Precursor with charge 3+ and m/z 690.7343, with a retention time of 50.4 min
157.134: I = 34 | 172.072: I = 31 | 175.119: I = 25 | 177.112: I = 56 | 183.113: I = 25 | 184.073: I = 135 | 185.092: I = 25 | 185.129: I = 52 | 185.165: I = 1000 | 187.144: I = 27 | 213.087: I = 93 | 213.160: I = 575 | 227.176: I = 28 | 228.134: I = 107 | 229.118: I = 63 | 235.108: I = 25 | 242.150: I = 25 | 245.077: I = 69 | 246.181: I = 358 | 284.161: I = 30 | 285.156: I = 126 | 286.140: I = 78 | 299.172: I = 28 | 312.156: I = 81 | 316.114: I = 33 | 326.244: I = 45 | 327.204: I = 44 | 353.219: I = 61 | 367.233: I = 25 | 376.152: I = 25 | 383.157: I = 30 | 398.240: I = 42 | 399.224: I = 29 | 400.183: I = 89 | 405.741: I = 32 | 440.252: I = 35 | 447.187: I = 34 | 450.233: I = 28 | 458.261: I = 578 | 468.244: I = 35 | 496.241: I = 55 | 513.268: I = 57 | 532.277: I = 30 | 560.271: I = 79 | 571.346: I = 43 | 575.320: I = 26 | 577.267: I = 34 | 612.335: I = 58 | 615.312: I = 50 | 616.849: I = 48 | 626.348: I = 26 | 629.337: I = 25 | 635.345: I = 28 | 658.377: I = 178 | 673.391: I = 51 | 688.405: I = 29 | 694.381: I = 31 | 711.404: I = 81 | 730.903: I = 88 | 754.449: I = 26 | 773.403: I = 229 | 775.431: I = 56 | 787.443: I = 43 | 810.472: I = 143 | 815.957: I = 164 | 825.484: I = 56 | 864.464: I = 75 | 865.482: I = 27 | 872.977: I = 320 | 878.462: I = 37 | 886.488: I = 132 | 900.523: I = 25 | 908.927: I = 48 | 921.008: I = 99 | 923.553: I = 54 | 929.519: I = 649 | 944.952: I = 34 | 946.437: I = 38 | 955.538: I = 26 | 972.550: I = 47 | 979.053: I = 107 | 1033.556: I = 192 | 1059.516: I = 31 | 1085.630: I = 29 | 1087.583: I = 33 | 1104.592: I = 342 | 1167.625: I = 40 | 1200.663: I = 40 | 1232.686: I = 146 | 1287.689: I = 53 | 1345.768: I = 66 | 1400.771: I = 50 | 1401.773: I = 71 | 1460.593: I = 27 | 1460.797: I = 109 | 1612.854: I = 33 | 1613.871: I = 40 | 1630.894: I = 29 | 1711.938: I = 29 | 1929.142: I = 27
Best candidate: IVLNGIDLKAFLDSLPDVK - confident
Formula: C96H160N22O28
Intensity explained: 72%
Bond coverage: 16 of 18
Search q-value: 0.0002
Species: Homo sapiens
Precursor neutral mass: 2069.181 Da
Fragment ions:
172.072 → int(NG)
185.092 → int(PD-CO)
185.165 → a2
213.087 → int(PD)
213.160 → b2
228.134 → int(LN)
229.118 → int(ID)
246.181 → y2
285.156 → int(LNG)
286.140 → int(GID)
312.156 → int(PDV)
326.244 → b3
327.204 → int(VLN)
398.240 → int(LNGI)
399.224 → int(GIDL)
400.183 → int(NGID)
440.252 → y4-H2O
458.261 → y4
571.346 → y5
616.849 → y11^2+
658.377 → y6
673.391 → y12^2+
730.903 → y13^2+
773.403 → y7
787.443 → y14^2+
815.957 → y15^2+
864.464 → y16-NH3^2+
872.977 → y16^2+
886.488 → y8
921.008 → y17-NH3^2+
929.519 → y17^2+
979.053 → y18^2+
1033.556 → y9
1104.592 → y10
1232.686 → y11
1345.768 → y12
1460.797 → y13
1613.871 → y15-NH3
1630.894 → y15

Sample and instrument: Biological source: Homo sapiens. The study examines how ferroptosis-induced reactive oxygen species oxidise and activate O-GlcNAc transferase (OGT), which O-GlcNAcylates FOXK2 to drive SLC7A11 transcription and ferroptosis resistance in hepatocellular carcinoma. Immunoprecipitated FOXK2 and gel-purified OGT were digested and analysed by LC-MS/MS to map O-GlcNAcylation and oxidation sites. Experimental condition: material: gel band of OGT protein; extract: SDS-PAGE in-gel trypsin digest. Enzymatic digestion was performed using trypsin. Instrument used: Orbitrap Fusion Lumos. Fragmentation used: HCD.